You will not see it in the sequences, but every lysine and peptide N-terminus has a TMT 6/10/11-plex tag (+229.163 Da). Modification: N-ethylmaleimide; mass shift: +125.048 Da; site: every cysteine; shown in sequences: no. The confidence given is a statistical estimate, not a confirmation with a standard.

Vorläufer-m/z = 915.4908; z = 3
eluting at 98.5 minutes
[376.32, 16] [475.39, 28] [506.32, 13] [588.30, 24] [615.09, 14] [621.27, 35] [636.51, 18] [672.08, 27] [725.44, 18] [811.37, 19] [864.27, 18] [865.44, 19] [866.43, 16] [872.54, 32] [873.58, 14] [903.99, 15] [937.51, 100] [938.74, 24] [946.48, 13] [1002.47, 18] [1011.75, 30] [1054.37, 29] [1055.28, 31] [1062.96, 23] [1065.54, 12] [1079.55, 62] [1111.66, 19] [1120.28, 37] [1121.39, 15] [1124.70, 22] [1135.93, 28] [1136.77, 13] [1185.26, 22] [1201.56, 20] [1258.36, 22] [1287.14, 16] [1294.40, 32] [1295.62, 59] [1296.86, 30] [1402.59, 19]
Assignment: unidentified
Measured neutral mass: 2743.451 Da

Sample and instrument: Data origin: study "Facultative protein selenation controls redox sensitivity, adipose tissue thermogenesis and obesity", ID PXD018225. Sample origin: Mus musculus. Proteins were digested with trypsin. Instrument and fragmentation method: LTQ Orbitrap Velos, CID. Fragment m/z values are accurate only to about 0.5.